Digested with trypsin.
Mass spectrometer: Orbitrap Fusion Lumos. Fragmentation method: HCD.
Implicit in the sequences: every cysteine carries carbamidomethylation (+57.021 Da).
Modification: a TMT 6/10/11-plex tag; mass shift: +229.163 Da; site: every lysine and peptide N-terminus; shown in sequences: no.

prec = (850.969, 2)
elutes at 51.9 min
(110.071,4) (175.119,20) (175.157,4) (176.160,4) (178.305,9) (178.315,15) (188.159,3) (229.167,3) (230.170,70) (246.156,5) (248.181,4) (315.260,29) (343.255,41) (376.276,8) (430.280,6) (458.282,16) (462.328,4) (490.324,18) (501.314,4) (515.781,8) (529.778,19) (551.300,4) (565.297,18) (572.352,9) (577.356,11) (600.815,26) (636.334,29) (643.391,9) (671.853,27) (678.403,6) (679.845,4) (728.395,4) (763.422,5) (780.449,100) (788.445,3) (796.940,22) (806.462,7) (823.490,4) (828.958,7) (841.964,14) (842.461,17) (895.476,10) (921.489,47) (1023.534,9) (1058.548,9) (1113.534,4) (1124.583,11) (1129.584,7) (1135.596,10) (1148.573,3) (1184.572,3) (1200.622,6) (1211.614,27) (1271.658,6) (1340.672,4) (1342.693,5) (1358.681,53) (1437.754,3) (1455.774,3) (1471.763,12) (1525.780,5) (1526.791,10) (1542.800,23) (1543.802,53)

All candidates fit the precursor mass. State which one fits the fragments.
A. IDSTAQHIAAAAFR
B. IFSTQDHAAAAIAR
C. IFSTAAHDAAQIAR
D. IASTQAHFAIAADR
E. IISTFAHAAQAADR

Best fit: B
Matched fragment ions of the b and y series: 6 for A, 31 for B, 16 for C, 9 for D and 5 for E.

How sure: confident
Annotation: 110.071 is H immonium, 175.119 is y1+, 230.170 is intact tag, 246.156 is y2+, 315.260 is a1+, 343.255 is b1+, 430.280 is y4+, 462.328 is a2+, 490.324 is b2+, 501.314 is y5+, 529.778 is b7++, 565.297 is b8++, 572.352 is y6+, 577.356 is b3+, 600.815 is b9++, 636.334 is b10++, 643.391 is y7+, 671.853 is b11++, 678.403 is b4+, 679.845 is y13++, 728.395 is b12++, 763.422 is y8-NH3+, 780.449 is y8+, 788.445 is b5-H2O+, 806.462 is b5+, 841.964 is p-H2O++, 842.461 is p-NH3++, 895.476 is y9+, 921.489 is b6+, 1023.534 is y10+, 1058.548 is b7+, 1124.583 is y11+, 1129.584 is b8+, 1200.622 is b9+, 1211.614 is y12+, 1271.658 is b10+, 1340.672 is y13-H2O+, 1342.693 is b11+, 1358.681 is y13+, 1455.774 is b12+